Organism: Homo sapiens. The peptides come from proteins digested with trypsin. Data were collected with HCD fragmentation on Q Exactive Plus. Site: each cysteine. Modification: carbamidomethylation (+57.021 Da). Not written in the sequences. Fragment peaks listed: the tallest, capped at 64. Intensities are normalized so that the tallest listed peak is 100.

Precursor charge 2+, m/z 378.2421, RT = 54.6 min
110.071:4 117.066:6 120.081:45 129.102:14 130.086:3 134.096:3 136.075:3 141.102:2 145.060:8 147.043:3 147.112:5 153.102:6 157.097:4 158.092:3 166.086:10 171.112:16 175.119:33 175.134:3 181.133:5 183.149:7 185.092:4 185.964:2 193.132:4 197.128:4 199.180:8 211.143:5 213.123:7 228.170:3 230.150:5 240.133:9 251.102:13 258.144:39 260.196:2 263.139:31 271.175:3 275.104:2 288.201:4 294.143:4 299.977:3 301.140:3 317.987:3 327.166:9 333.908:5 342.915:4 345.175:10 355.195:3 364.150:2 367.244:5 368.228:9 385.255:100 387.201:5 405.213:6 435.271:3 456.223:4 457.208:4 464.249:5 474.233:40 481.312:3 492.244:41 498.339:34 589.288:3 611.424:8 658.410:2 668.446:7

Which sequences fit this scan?
SGLIPIR 0.99

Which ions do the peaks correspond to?
385.26 [y3] | 258.14 [b3] | 498.34 [y4] | 175.12 [y1] | 171.11 [GL internal] | 240.13 [b3-H2O] | 368.23 [y3-NH3] | 611.42 [y5] | 145.06 [b2] | 668.45 [y6] | 183.15 [IP-CO internal] | 117.07 [a2] | 367.24 [y3-H2O] | 211.14 [IP internal] | 230.15 [a3] | 288.20 [y2] | 271.18 [y2-NH3] | 481.31 [y4-NH3] | 158.09 [y1-NH3]